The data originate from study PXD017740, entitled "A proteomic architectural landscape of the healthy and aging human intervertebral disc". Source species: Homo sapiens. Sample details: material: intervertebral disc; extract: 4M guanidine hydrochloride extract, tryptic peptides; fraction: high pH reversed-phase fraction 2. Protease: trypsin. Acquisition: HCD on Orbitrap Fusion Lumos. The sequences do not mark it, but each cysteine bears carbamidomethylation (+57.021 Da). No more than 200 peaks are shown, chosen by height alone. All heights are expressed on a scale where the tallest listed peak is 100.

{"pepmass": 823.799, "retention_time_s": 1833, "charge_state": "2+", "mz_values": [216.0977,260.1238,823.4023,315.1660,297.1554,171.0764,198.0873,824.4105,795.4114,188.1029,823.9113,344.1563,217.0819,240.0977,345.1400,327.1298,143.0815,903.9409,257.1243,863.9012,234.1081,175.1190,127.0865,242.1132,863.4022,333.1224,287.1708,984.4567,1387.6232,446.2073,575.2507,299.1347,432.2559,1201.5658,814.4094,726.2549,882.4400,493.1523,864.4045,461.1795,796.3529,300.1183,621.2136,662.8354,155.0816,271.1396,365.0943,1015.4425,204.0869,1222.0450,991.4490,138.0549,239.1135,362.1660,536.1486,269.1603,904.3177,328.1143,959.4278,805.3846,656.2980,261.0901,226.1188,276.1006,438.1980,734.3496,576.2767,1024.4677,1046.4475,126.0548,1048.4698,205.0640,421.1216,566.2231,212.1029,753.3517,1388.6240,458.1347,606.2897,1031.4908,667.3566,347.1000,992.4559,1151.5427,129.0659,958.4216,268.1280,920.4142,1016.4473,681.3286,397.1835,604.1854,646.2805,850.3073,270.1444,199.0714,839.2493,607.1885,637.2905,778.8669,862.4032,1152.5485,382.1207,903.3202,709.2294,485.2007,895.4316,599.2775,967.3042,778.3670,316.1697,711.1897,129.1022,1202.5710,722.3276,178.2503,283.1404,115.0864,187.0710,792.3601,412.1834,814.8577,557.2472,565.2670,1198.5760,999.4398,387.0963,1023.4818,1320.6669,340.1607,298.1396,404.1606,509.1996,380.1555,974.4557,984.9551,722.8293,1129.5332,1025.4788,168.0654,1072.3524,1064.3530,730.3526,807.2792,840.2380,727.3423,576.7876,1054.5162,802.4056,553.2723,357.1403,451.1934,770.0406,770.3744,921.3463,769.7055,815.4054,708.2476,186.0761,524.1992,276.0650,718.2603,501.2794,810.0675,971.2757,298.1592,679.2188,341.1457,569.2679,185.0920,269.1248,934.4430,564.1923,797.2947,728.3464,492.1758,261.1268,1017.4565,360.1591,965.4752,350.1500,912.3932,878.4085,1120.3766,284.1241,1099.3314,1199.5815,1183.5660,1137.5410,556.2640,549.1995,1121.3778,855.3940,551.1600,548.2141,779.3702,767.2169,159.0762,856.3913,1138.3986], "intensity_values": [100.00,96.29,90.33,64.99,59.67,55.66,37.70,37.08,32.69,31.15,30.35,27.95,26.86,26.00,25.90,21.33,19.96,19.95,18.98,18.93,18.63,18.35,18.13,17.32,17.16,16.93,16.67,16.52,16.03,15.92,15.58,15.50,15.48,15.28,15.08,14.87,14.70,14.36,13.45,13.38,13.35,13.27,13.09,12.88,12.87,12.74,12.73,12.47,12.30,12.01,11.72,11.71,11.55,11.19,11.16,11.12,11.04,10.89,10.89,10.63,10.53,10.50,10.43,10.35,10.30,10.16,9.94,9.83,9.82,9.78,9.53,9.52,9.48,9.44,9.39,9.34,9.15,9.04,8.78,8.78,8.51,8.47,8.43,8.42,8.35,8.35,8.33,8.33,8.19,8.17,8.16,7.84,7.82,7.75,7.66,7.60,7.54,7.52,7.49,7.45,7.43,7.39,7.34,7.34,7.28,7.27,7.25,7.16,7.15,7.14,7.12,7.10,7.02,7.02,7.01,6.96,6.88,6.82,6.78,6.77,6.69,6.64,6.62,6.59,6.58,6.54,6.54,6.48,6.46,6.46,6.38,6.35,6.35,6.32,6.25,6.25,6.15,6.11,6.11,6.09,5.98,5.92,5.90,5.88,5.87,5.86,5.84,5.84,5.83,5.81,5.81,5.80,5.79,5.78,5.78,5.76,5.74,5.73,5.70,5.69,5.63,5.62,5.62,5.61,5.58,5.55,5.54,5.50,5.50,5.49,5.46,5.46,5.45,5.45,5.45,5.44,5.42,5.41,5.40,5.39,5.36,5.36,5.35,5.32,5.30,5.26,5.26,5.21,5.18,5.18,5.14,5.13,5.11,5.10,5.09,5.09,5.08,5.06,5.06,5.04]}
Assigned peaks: 234.1081 -> y2 +QS, 362.1660 -> y3 +Q, 509.1996 -> y4 +M[Oxidation], 566.2231 -> y5 +G, 726.2549 -> y6 +C, 797.2947 -> y7 +A, 1072.3524 -> y9 +CD, 216.0977 -> b2 +NT, 315.1660 -> b3 +V, 446.2073 -> b4 +M, 575.2507 -> b5 +E, 850.3073 -> b7 +CD, 921.3463 -> b8 +A, 1138.3986 -> b10 +CG, 217.0819 -> y2-NH3, 344.1563 -> y3-H2O, 345.1400 -> y3-NH3, 492.1758 -> y4-NH3, 548.2141 -> y5-H2O, 549.1995 -> y5-NH3, 708.2476 -> y6-H2O, 709.2294 -> y6-NH3, 198.0873 -> b2-H2O, 199.0714 -> b2-NH3, 297.1554 -> b3-H2O, 298.1396 -> b3-NH3, 904.3177 -> b8-NH3, 1064.3530 -> b9-NH3, 1120.3766 -> b10-H2O, 188.1029 -> a2, 287.1708 -> a3, 333.1224 -> internal-GM[Oxidation]Q, 347.1000 -> internal-CDA, 360.1591 -> internal-VME, 365.0943 -> internal-CGM[Oxidation], 404.1606 -> internal-M[Oxidation]QQ, 421.1216 -> internal-MEC, 461.1795 -> internal-GM[Oxidation]QQ, 493.1523 -> internal-CGM[Oxidation]Q, 536.1486 -> internal-MECD, 298.1592 -> b3-H2O isotope, 316.1697 -> b3 isotope, 1121.3778 -> b10-H2O isotope
Suggested sequence: NTVMECDACGM[Oxidation]QQS
Certainty: 99%
Elemental formula: C60H99N19O27S4; Calculated mass: 1645.5841 Da; Explained intensity: 29%; Bonds covered: 10 of 13; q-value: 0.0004; Protein: Cartilage oligomeric matrix protein (COMP, P49747); Protein's organism: Homo sapiens; Precursor neutral mass: 1645.583 Da; Stretches of unproven order: N1-T2, C6-D7, Q13-S14